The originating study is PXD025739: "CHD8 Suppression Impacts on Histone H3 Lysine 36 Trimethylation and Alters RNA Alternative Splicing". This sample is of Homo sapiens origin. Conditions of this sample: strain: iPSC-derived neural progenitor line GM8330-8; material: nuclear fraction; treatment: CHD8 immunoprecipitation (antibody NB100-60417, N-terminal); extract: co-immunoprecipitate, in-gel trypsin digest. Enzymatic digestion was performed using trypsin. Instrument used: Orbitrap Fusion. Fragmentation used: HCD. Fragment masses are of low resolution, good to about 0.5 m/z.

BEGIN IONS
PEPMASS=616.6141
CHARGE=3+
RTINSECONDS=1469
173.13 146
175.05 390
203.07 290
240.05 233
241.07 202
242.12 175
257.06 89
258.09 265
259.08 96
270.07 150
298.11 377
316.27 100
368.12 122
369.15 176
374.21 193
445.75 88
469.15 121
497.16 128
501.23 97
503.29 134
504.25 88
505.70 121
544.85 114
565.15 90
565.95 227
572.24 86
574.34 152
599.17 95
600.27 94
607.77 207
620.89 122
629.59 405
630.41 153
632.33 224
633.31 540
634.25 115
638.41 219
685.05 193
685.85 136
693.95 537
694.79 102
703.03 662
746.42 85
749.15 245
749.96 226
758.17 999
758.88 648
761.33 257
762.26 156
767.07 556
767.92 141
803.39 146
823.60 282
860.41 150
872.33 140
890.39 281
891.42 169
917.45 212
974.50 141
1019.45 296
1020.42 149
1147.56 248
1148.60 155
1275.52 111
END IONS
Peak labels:
| m/z | ion |
|---|---|
| 175.05 | a2 |
| 203.07 | b2 |
| 298.11 | b3-H2O |
| 316.27 | b3 |
| 374.21 | y3 |
| 445.75 | y7++ |
| 469.15 | y11+++ |
| 503.29 | y4 |
| 574.34 | y9++ |
| 632.33 | y5 |
| 638.41 | y10++ |
| 693.95 | y11-H2O++ |
| 703.03 | y11++ |
| 761.33 | y6 |
| 762.26 | y6 M+1 |
| 767.07 | y12++ |
| 823.60 | y13++ |
| 890.39 | y7 |
| 891.42 | y7 M+1 |
| 1019.45 | y8 |
| 1020.42 | y8 M+1 |
| 1147.56 | y9 |
| 1148.60 | y9 M+1 |
| 1275.52 | y10 |
ID: N[+0.9840]SLQEQQEEEEEARK
Confidence: good
Formula: C73H118N22O34 | Calculated monoisotopic mass: 1846.8181 Da | Explained intensity: 44% | Bond coverage: 11 of 14 | Observed mass: 1846.820 Da